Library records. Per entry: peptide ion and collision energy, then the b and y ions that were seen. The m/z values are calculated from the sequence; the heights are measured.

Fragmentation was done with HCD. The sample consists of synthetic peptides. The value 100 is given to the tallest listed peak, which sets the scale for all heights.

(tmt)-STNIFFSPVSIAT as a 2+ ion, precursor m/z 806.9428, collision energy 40
pic 645.377 / 100 <b4>
pic 792.445 / 86 <b5>
pic 532.293 / 58 <b3>
pic 939.514 / 40 <b6>
pic 1026.546 / 38 <b7>
pic 418.250 / 8 <b2>
pic 317.202 / 6 <b1>
pic 191.103 / 4 <y2>
pic 120.066 / 3 <y1>
pic 1222.667 / 1 <b9>
pic 1309.699 / 1 <b10>

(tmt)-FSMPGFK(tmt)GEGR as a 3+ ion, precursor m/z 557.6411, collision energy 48
pic 464.271 / 100 <b2>
pic 232.140 / 81 <y2>
pic 377.239 / 55 <b1>
pic 175.119 / 48 <y1>
pic 595.311 / 40 <b3>
pic 418.204 / 20 <y4>
pic 538.806 / 19 <y8^2+>
pic 749.385 / 14 <b5>
pic 1076.605 / 14 <y8>
pic 361.183 / 6 <y3>
pic 647.842 / 5 <y10^2+>
pic 896.454 / 4 <b6>
pic 461.769 / 3 <y6^2+>
pic 490.280 / 3 <y7^2+>
pic 604.326 / 3 <y9^2+>
pic 979.552 / 3 <y7>
pic 1294.677 / 3 <y10>
pic 627.359 / 2 <b7^2+>
pic 692.364 / 2 <b4>
pic 775.462 / 2 <y5>
pic 181.095 / 1 <y3^2+>

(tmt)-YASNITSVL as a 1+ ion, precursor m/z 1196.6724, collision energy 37
pic 665.346 / 100 <b4>
pic 393.234 / 56 <b1>
pic 551.303 / 43 <b3>
pic 464.271 / 36 <b2>
pic 778.430 / 33 <b5>
pic 879.477 / 18 <b6>
pic 966.509 / 14 <b7>
pic 1065.578 / 3 <b8>

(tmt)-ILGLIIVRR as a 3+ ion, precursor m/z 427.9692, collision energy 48
pic 175.119 / 100 <y1>
pic 513.360 / 95 <b3>
pic 343.254 / 67 <b1>
pic 456.338 / 39 <b2>
pic 626.444 / 18 <b4>
pic 430.288 / 6 <y3>
pic 543.373 / 5 <y4>
pic 328.732 / 4 <y5^2+>
pic 331.220 / 3 <y2>
pic 470.327 / 3 <y8^2+>
pic 739.528 / 3 <b5>
pic 215.648 / 2 <y3^2+>
pic 272.190 / 2 <y4^2+>
pic 385.274 / 2 <y6^2+>
pic 413.785 / 2 <y7^2+>
pic 656.457 / 1 <y5>

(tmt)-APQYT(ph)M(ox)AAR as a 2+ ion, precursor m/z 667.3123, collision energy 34
pic 301.207 / 100 <b1>
pic 175.119 / 30 <y1>
pic 464.229 / 16 <y4>
pic 317.193 / 11 <y3>
pic 526.319 / 11 <b3>
pic 246.156 / 8 <y2>
pic 689.382 / 8 <b4>
pic 398.260 / 3 <b2>
pic 1033.417 / 3 <y8>
pic 517.212 / 2 <y8^2+>

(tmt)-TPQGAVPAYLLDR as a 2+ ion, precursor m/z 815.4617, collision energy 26
pic 1299.706 / 100 <y12>
pic 331.218 / 93 <b1>
pic 783.456 / 41 <b6>
pic 175.119 / 40 <y1>
pic 847.467 / 26 <y7>
pic 1455.804 / 23 <b12>
pic 650.356 / 22 <y12^2+>
pic 1074.594 / 11 <y10>
pic 684.388 / 9 <b5>
pic 1114.609 / 6 <b9>
pic 556.329 / 5 <b3>
pic 946.536 / 5 <y8>
pic 1227.693 / 5 <b10>
pic 1017.573 / 3 <y9>
pic 403.230 / 2 <y3>
pic 516.314 / 2 <y4>
pic 613.351 / 2 <b4>
pic 679.377 / 1 <y5>

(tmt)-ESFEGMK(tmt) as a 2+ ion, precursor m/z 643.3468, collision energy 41
pic 376.276 / 100 <y1>
pic 359.213 / 62 <b1>
pic 446.245 / 55 <b2>
pic 564.338 / 52 <y3>
pic 722.356 / 44 <b4>
pic 779.377 / 36 <b5>
pic 593.313 / 33 <b3>
pic 693.380 / 24 <y4>
pic 927.481 / 23 <y6>
pic 910.418 / 22 <b6>
pic 507.316 / 14 <y2>
pic 840.449 / 13 <y5>

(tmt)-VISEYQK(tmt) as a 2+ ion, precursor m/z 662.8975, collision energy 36
pic 329.239 / 100 <b1>
pic 996.556 / 81 <y6>
pic 883.472 / 80 <y5>
pic 376.276 / 51 <y1>
pic 442.323 / 45 <b2>
pic 658.397 / 42 <b4>
pic 667.398 / 42 <y3>
pic 504.334 / 27 <y2>
pic 949.519 / 27 <b6>
pic 821.461 / 24 <b5>
pic 796.440 / 19 <y4>
pic 529.355 / 18 <b3>